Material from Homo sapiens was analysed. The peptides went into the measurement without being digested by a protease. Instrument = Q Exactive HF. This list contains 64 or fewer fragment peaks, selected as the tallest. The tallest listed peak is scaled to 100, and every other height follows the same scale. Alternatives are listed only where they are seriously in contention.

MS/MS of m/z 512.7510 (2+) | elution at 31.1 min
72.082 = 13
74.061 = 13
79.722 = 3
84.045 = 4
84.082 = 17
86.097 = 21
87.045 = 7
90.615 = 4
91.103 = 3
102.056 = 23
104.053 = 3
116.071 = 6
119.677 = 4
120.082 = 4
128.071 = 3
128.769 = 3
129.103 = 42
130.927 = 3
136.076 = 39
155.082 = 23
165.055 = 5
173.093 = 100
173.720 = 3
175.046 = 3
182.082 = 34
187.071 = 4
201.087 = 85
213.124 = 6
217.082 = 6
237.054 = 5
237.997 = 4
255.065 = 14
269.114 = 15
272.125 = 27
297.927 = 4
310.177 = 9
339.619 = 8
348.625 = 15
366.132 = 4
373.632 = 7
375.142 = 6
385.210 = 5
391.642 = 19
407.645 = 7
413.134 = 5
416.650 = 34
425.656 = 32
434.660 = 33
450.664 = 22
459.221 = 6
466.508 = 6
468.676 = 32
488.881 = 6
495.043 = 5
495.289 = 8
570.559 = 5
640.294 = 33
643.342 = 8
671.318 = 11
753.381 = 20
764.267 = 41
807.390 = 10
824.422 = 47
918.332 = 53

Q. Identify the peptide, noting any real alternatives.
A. AEALKENSY
ID confidence: secure
Close rivals: none

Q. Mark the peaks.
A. 173.093 is a2; 201.087 is b2; 824.422 is y7; 136.076 is imm Y; 182.082 is y1; 640.294 is y5; 272.125 is b3; 102.056 is imm E; 86.097 is imm L/I; 753.381 is y6; 84.082 is imm K-NH3; 269.114 is y2; 807.390 is y7-NH3; 495.289 is b5-H2O; 459.221 is internal KENS; 385.210 is b4; 366.132 is y3-NH3; 84.045 is imm E-H2O

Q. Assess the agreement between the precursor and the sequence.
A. Computed m/z 512.7509, giving +0.2 ppm error.